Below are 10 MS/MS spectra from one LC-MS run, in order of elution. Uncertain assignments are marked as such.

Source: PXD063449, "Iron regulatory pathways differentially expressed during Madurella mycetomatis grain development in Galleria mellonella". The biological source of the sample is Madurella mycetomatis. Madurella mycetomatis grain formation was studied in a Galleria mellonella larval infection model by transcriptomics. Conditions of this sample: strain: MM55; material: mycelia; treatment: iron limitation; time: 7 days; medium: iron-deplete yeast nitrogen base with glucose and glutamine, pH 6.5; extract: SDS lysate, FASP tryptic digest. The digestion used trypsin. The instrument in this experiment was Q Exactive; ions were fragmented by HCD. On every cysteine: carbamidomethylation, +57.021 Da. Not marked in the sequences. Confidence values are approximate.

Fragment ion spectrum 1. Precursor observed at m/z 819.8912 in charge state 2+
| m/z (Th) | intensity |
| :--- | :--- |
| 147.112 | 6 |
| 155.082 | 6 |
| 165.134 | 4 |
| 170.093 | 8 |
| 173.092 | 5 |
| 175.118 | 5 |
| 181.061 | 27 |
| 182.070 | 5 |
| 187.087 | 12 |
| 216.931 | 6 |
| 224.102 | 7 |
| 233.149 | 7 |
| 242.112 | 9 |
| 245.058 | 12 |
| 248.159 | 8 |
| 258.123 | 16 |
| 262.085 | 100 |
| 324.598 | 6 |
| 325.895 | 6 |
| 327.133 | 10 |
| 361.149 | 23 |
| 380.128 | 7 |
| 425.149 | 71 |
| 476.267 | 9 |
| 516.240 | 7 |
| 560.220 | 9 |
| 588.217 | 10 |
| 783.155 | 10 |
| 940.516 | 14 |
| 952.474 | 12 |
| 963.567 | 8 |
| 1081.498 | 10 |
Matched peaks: 147.112: y(1) +K | 248.159: y(2) +T | 476.267: y(4) +EV | 952.474: y(8) | 1081.498: y(9) +E | 258.123: b(2) +AW
Putative peptide: AWTAGAESFNQEVTK [0.90]
Modifications: none
Molecular formula: C72H107N19O25
Monoisotopic mass: 1637.7686 Da
Intensity explained: 13%
Measured neutral mass: 1637.768 Da
Residues the ladder does not order: A1-W2, T3-A6, S8-Q11, E12-V13

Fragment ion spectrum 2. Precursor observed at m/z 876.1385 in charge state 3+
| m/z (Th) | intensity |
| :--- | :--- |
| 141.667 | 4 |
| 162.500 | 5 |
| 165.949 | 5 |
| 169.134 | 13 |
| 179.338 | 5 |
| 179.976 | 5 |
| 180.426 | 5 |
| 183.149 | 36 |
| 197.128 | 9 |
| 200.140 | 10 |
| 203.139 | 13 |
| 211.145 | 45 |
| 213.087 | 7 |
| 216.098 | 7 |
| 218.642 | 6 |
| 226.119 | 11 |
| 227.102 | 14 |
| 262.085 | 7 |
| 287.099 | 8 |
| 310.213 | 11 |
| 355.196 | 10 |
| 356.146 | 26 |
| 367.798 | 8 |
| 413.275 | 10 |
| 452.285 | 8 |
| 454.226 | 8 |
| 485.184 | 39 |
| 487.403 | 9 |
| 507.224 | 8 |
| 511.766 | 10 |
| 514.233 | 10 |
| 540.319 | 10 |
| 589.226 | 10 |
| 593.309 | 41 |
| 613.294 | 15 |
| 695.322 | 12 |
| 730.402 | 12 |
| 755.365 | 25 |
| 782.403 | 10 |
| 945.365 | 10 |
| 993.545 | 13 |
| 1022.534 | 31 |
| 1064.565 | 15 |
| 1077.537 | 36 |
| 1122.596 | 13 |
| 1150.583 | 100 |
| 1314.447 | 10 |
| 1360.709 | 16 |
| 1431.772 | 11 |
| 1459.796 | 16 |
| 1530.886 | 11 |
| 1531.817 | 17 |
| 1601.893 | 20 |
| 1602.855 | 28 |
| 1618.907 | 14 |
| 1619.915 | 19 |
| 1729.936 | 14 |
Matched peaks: 203.139: y(2) +IA | 413.275: y(4) +PL | 226.119: b(3) +GAP | 782.403: b(8) | 1150.583: b(12) | 1360.709: b(14) +PI | 1459.796: b(15) +V | 730.402: b(15)²⁺ | 1601.893: b(17) +AA | 1729.936: b(18) +K | 1122.596: a(12) | 310.213: int PIV | 355.196: int KPE | 356.146: int PEE | 452.285: int PIVAA | 485.184: int PEEE | 695.322: int PEEEPL
Putative peptide: GAPVATREPAAEPIVAAKPEEEPLIA [0.90]
Modifications: none
Molecular formula: C117H192N30O38
Monoisotopic mass: 2625.4014 Da
Intensity explained: 38%
Measured neutral mass: 2625.394 Da
Residues the ladder does not order: G1-P3, V4-E8, P9-E12, P13-I14, P19-E22, P23-L24, I25-A26

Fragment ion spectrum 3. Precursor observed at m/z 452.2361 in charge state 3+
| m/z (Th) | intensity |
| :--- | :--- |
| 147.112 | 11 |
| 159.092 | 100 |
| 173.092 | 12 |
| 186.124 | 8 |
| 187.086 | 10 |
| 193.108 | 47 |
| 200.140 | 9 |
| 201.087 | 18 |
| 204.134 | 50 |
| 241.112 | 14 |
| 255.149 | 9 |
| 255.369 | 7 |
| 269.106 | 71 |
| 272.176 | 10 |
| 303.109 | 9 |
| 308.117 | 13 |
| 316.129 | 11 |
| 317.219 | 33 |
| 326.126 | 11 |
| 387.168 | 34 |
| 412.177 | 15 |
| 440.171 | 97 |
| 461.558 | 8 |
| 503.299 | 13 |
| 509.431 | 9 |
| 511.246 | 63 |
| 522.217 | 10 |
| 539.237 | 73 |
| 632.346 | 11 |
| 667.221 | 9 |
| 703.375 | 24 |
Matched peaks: 147.112: y(1) +K | 204.134: y(2) +G | 317.219: y(3) +L | 503.299: y(4) +W | 632.346: y(5) +E | 703.375: y(6) +A | 269.106: b(2) +HM | 326.126: b(3) +G | 440.171: b(4) +N | 539.237: b(5) +V | 186.124: y(2)-H2O | 308.117: b(3)-H2O | 522.217: b(5)-NH3 | 241.112: a(2) | 412.177: a(4) | 511.246: a(5) | 173.092: int AE-CO | 201.087: int AE | 303.109: int MGN | 316.129: int EW | 387.168: int AEW | 159.092: Imm-W
Putative peptide: HMGNVLAEWLGK [0.99]
Modifications: none
Molecular formula: C61H95N17O16S
Monoisotopic mass: 1353.6863 Da
Intensity explained: 86%
Measured neutral mass: 1353.686 Da
Residues the ladder does not order: H1-M2

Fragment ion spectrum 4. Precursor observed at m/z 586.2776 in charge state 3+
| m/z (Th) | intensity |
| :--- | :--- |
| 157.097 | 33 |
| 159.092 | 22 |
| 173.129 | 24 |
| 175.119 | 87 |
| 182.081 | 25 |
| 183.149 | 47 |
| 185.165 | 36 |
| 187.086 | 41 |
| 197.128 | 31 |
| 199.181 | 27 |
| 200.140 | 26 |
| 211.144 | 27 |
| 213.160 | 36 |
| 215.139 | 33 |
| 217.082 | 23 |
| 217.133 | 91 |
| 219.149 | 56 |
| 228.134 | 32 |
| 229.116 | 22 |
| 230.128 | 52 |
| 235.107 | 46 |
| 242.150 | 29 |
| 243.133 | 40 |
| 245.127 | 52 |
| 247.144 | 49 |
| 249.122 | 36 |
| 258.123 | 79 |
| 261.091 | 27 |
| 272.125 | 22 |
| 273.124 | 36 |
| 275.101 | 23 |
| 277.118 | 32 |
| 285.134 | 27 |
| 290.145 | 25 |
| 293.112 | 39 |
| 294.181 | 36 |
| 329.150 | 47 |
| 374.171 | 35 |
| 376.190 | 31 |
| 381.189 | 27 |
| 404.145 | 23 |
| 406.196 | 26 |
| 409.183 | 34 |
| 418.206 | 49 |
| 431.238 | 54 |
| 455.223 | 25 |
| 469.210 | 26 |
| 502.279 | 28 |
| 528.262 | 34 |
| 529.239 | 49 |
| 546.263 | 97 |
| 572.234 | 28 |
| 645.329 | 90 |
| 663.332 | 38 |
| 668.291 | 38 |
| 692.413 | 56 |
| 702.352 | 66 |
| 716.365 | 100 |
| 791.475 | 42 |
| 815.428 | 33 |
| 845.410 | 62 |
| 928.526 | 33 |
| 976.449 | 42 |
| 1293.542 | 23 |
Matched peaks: 175.119: y(1) +R | 290.145: y(2) +D | 418.206: y(3) +Q | 546.263: y(4) +Q | 645.329: y(5) +V | 716.365: y(6) +A | 845.410: y(7) +E | 976.449: y(8) +M | 247.144: b(2) +FV | 376.190: b(3) +E | 668.291: b(5) +YE | 529.239: y(4)-NH3 | 219.149: a(2) | 374.171: int ELM | 406.196: int YEL
Putative peptide: FVEYELMEAVQQDR [0.99]
Modifications: none
Molecular formula: C77H117N19O26S
Monoisotopic mass: 1755.8138 Da
Intensity explained: 32%
Measured neutral mass: 1755.811 Da
Residues the ladder does not order: F1-V2, Y4-E5

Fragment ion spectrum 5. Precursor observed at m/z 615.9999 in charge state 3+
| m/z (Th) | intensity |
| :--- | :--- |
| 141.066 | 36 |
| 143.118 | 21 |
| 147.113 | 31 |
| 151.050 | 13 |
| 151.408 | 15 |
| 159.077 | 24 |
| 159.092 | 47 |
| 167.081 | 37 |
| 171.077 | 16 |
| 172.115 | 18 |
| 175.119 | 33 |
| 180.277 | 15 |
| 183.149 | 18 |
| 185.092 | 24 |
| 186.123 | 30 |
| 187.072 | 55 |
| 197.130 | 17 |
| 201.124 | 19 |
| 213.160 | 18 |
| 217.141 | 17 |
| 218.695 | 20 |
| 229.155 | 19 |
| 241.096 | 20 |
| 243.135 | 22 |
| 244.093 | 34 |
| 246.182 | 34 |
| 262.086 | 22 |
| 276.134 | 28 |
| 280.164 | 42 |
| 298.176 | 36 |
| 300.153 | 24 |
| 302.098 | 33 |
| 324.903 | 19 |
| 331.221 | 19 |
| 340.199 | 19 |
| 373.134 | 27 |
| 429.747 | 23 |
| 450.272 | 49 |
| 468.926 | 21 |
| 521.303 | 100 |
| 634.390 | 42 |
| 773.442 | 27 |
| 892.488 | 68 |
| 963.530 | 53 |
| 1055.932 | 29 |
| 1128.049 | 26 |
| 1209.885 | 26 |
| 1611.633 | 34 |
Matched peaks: 147.113: y(1) +K | 246.182: y(2) +V | 197.130: y(3)²⁺ +F | 450.272: y(4) +G | 521.303: y(5) +A | 634.390: y(6) +I | 892.488: y(9) +GSN | 963.530: y(10) +A | 187.072: b(2) +AD | 244.093: b(3) +G | 373.134: b(4) +E | 229.155: y(2)-NH3 | 159.077: a(2) | 276.134: int AGF | 280.164: int LPS-H2O | 298.176: int LPS | 300.153: int GEL | 302.098: int DGE
Putative peptide: ADGELPSLVAGSNIAGFVK with an M+1 precursor [0.99]
Modifications: none
Molecular formula: C82H133N21O27
Monoisotopic mass: 1843.9680 Da
Intensity explained: 50%
Measured neutral mass: 1844.978 Da (M+1 peak)
Residues the ladder does not order: A1-D2, L5-V9, G11-N13

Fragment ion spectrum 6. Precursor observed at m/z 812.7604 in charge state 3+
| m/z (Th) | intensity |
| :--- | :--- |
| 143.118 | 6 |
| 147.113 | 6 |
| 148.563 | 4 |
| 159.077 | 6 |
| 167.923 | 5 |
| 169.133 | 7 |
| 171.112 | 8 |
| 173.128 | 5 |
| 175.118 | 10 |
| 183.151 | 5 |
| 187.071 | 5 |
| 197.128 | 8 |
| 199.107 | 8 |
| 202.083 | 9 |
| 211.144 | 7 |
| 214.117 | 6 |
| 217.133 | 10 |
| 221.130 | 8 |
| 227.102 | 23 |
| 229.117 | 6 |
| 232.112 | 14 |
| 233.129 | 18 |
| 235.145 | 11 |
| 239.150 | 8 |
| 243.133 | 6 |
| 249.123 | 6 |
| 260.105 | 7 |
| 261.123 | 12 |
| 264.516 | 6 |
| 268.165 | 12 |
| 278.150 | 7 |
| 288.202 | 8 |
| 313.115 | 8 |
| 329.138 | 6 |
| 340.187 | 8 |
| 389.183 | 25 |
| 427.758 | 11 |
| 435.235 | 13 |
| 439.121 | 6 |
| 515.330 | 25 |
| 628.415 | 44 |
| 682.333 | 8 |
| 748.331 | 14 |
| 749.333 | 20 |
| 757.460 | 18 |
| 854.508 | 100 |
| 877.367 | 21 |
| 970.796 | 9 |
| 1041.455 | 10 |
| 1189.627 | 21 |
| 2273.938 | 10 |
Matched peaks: 175.118: y(1) +R | 288.202: y(2) +L | 515.330: y(4) +VQ | 628.415: y(5) +I | 757.460: y(6) +E | 854.508: y(7) +P | 427.758: y(7)²⁺ | 340.187: int PEI
Putative peptide: LKTFLEYLGN[Deamidated]GETDPEIVQLR [0.90]
Modifications: deamidation on N10
Molecular formula: C110H174N26O36
Monoisotopic mass: 2435.2584 Da
Intensity explained: 35%
Measured neutral mass: 2435.259 Da
Residues the ladder does not order: L1-D14, V18-Q19

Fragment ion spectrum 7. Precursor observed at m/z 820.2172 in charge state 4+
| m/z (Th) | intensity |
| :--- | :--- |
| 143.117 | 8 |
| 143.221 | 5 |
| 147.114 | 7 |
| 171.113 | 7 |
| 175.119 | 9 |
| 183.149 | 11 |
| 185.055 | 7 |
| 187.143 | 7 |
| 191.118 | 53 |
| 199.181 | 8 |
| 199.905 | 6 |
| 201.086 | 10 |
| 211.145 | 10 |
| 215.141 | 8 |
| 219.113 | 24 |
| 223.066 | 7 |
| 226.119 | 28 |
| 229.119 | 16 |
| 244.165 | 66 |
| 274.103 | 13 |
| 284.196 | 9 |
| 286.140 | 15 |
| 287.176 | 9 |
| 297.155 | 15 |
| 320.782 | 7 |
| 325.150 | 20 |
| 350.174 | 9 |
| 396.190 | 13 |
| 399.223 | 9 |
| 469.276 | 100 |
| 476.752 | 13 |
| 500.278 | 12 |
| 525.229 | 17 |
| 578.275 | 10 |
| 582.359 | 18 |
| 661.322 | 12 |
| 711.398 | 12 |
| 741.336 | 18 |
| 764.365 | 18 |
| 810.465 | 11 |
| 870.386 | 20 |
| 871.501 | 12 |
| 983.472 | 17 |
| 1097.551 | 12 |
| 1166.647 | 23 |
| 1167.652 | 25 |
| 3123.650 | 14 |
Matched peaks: 147.114: y(1) +K | 244.165: y(2) +P | 469.276: y(4) +PQ | 582.359: y(5) +I | 810.465: y(7) +DL | 219.113: b(2) +AF | 191.118: a(2) | 274.103: int SAD | 284.196: int GLL | 286.140: int LN[Deamidated]G | 399.223: int LN[Deamidated]GL
Putative peptide: AFSTLN[Deamidated]GLLIDNKPVKVEVVVASADLIPQPK with an M+1 precursor [0.50] or AFSTLNGLLIDN[Deamidated]KPVKVEVVVASADLIPQPK with an M+1 precursor [0.10]
Measured neutral mass: 3276.840 Da (M+1 peak)

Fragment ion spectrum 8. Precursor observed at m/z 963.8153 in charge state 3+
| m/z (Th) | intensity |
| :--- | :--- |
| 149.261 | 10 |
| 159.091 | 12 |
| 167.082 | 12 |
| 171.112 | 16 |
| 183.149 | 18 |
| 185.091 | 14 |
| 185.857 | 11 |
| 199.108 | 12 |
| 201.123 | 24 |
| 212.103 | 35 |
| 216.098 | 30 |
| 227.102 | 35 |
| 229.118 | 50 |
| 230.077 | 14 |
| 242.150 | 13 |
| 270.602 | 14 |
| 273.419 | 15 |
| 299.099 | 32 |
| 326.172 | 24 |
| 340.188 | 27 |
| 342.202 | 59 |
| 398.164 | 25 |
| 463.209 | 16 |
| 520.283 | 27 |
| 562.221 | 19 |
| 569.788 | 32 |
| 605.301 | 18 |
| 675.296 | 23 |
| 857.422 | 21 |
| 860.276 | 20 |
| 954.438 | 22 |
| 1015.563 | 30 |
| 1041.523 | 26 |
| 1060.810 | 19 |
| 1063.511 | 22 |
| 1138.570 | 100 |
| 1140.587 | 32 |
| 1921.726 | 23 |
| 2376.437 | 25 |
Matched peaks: 857.422: y(8) | 1041.523: y(10) +PS | 1138.570: y(11) +P | 569.788: y(11)²⁺ | 230.077: b(2) +DN | 201.123: y(2)-NH3 | 299.099: b(3)-H2O | 398.164: b(4)-H2O | 675.296: b(6)-NH3 | 340.188: int IPE
Putative peptide: DNSVYLIGGSIPELYQPPSPSEQTPAK with an M+2 precursor [0.50] or DNSVYLIGGSIPELYQ[Deamidated]PPSPSEQTPAK with an M+1 precursor [0.10]
Either deamidation, or the instrument picked a heavier isotope.
Measured neutral mass: 2888.424 Da (M+2 peak)

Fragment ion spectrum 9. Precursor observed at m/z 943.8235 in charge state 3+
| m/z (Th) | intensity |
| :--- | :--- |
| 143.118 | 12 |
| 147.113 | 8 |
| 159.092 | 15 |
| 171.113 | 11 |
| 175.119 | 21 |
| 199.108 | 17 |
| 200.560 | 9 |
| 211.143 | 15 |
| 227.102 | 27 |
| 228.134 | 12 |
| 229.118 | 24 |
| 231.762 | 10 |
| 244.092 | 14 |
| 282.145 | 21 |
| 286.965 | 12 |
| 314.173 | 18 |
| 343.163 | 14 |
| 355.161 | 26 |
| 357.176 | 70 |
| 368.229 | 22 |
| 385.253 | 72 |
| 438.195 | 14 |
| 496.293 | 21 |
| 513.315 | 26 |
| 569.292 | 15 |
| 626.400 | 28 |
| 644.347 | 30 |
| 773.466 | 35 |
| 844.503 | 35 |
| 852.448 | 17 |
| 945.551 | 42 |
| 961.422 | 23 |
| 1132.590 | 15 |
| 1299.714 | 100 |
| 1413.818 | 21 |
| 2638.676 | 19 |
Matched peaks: 175.119: y(1) +R | 385.253: y(3) +PL | 513.315: y(4) +Q | 626.400: y(5) +L | 773.466: y(6) +F | 844.503: y(7) +A | 945.551: y(8) +T | 1299.714: y(11) +PEQ | 229.118: b(2) +ID | 357.176: b(3) +Q | 368.229: y(3)-NH3 | 171.113: int PT-CO | 199.108: int PT | 211.143: int LP | 227.102: int PE | 228.134: int QV | 244.092: int DQ | 343.163: int DQV | 355.161: int PEQ
Putative peptide: IDQVPTTLSSVCDLPEQTAFLQPLR with an M+1 precursor [0.90]
Modifications: only the fixed ones
Molecular formula: C124H202N32O41S
Monoisotopic mass: 2827.4426 Da
Intensity explained: 69%
Measured neutral mass: 2828.449 Da (M+1 peak)
Residues the ladder does not order: I1-D2, V4-L14, P15-Q17, P23-L24

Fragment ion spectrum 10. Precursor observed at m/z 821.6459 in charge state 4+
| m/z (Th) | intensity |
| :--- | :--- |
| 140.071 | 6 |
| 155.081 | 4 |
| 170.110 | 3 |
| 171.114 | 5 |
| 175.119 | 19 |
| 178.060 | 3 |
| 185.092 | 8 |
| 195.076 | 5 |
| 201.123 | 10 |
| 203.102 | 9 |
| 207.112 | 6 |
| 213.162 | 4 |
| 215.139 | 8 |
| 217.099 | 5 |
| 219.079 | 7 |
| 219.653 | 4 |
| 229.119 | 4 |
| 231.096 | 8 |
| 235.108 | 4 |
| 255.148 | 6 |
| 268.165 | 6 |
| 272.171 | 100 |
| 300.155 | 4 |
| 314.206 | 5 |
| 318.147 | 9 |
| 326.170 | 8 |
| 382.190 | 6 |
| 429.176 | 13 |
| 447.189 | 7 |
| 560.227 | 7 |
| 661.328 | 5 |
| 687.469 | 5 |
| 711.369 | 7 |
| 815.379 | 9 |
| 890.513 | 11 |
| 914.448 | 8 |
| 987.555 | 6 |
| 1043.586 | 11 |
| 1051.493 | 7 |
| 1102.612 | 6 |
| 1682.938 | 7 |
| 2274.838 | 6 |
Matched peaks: 175.119: y(1) +R | 272.171: y(2) +P | 815.379: y(6) | 914.448: y(7) +V | 231.096: b(2) +ET | 255.148: y(2)-NH3 | 447.189: b(4)-H2O | 203.102: a(2) | 171.114: int VA | 201.123: int LD-CO | 207.112: int FS-CO | 217.099: int FS-H2O | 219.079: int SM | 229.119: int LD | 235.108: int FS | 300.155: int ALD | 318.147: int SMV
Putative peptide: ETFSMVALDYADKEQLELFHVWQNDPR with an M+2 precursor [0.60]
Measured neutral mass: 3282.554 Da (M+2 peak)